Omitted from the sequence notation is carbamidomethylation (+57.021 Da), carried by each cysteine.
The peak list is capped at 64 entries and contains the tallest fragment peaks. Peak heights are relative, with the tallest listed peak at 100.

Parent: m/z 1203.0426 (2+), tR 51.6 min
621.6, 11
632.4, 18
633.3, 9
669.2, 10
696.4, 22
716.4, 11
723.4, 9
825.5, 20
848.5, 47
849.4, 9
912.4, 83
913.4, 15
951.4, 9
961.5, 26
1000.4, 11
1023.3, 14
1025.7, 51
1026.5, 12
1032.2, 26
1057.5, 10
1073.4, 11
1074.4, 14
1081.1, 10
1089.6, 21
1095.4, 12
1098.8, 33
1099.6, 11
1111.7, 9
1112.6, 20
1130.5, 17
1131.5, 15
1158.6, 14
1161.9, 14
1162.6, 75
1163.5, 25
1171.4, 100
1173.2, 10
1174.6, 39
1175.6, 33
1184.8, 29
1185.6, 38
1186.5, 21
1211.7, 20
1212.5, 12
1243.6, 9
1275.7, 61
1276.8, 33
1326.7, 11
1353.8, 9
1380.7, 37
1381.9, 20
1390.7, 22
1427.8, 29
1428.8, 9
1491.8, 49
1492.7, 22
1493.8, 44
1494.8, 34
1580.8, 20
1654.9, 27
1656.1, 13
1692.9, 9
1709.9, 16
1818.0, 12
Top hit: INDGTSYYTDIHLSESGM[+15.9949]MVR
Confidence: 0.50
Competing matches: INDGTSYYTDIHLSESGMM[+15.9949]VR 0.50
Too few site-determining ions to place the modification firmly.
Precursor neutral mass: 2404.071 Da
Ions assigned under the best match: y6 696.4 | a7 723.4 | y7 825.5 | y8 912.4 | y8 iso1 913.4 | y9 1025.7 | y9 iso1 1026.5 | y18(2+) 1032.2 | y19(2+) 1089.6 | b10-H2O 1112.6 | b10 1130.5 | b10 iso1 1131.5 | y10 1162.6 | y10 iso1 1163.5 | b11 1243.6 | y11 1275.7 | y11 iso1 1276.8 | b12 1380.7 | b12 iso1 1381.9 | y12 1390.7 | y13 1491.8 | y13 iso1 1492.7 | b13 1493.8 | b13 iso1 1494.8 | b14 1580.8 | y14 1654.9 | b15-NH3 1692.9 | b15 1709.9 | y15 1818.0

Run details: Sample source (organism): Cutibacterium granulosum DSM 20700. The sample was digested using trypsin. Mass spectrometer: Orbitrap Fusion Lumos. Fragmentation method: CID. Fragments were measured at unit resolution, so match them within 0.5 m/z.